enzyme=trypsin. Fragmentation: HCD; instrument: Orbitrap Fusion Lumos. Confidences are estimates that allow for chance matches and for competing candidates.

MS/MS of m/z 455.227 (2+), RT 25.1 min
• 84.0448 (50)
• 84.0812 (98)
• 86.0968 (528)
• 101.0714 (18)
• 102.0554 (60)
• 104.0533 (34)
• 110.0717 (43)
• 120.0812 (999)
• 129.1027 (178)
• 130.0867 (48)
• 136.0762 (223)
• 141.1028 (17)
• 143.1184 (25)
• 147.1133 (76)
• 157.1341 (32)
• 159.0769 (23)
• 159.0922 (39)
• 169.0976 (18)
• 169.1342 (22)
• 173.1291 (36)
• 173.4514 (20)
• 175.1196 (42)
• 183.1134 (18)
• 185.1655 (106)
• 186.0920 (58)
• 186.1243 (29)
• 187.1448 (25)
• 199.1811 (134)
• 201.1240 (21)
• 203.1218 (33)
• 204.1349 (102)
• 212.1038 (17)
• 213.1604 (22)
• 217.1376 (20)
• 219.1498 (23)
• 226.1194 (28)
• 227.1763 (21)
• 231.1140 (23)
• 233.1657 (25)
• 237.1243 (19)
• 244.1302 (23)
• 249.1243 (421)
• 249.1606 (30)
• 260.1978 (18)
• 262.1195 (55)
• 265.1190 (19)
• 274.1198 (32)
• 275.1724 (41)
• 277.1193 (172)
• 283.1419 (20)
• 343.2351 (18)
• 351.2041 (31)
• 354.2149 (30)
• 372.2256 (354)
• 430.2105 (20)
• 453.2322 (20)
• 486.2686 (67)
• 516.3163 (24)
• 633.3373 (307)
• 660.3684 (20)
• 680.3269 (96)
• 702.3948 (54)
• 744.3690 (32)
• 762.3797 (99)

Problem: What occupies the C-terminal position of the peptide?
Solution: That is lysine (K).

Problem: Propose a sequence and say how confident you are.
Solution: FEFNPAGK
Chance of being right: 0.99

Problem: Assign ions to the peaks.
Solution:
84.04 E-H2O immonium
84.08 K-NH3 immonium
102.06 E immonium
120.08 F immonium
129.10 y1-H2O
130.09 y1-NH3
141.10 int PA-CO
147.11 y1
169.10 int PA
186.12 y2-H2O
204.13 y2
212.10 int NP
226.12 int PAG
249.12 a2
262.12 int FN
275.17 y3
277.12 b2
283.14 int NPA
354.21 y4-H2O
372.23 y4
430.21 int FNPA
486.27 y5
633.34 y6
744.37 y7-H2O
762.38 y7

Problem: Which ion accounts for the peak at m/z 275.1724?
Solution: The ion y3 gives the peak at m/z 275.1724; it corresponds to the last 3 residues (AGK), charge 1+.

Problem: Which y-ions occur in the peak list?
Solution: y1, y2, y3, y4, y5, y6 and y7.